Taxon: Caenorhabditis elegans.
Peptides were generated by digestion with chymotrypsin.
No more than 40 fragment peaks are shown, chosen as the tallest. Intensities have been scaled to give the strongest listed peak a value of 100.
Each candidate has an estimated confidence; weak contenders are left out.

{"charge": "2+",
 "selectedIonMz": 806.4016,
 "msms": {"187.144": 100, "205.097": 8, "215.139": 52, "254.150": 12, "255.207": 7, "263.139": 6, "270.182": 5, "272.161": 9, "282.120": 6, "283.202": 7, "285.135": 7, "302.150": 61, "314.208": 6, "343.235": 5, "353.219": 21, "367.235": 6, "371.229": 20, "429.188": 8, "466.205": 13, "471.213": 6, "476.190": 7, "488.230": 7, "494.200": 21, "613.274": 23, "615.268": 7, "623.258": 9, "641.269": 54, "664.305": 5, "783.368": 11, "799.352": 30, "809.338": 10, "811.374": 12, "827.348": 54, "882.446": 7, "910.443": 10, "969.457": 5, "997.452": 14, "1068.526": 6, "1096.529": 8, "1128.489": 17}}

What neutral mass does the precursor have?
M = (m/z − 1.00728) × 2 = 1610.789 Da.

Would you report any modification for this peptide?
No.

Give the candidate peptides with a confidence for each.
TIVGLPDGSHFWPW
ID confidence: 99%

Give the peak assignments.
187.144 a2
302.150 y2
641.269 internal-PDGSHF
215.139 b2
353.219 b4-H2O
494.200 internal-PDGSH
371.229 b4
1128.489 y9
429.188 internal-GSHF
205.097 y1
285.135 internal-HF
488.230 y3
314.208 b3
471.213 internal-HFW
282.120 internal-GSH
367.235 internal-VGLP
270.182 internal-IVG
343.235 a4

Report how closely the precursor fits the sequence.
theoretical_mz=806.4014; error=+0.3 ppm.

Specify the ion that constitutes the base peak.
The peak at m/z 187.144 is the ion a2, which here means the first 2 residues (TI), charge 1+, minus CO.